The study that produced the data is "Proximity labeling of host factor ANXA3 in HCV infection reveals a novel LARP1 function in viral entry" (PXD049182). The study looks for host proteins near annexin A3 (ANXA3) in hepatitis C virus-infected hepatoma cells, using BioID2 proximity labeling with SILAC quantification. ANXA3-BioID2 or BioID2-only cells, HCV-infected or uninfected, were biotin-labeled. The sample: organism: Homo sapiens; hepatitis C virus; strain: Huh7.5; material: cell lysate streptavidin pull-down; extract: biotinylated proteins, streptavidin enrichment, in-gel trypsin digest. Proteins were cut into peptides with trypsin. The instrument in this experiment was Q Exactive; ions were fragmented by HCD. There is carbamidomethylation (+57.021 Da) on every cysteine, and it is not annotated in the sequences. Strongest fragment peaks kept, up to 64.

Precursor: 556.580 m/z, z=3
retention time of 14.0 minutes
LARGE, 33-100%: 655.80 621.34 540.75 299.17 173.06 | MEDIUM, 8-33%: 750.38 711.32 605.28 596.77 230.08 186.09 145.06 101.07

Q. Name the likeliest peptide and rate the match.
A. {"DGGQTESNEEGK[Label:13C(6)15N(2)]ENR[Label:13C(6)15N(4)]": "99%"}

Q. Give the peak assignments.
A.
- imm Q, 101.07
- a2, 145.06
- b2, 173.06
- GQ internal, 186.09
- b3, 230.08
- y2, 299.17
- y9^2, 540.75
- y10-NH3^2, 596.77
- y10^2, 605.28
- y5, 621.34
- y11^2, 655.80
- y12-NH3^2, 711.32
- y6, 750.38

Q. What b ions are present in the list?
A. b2 and b3.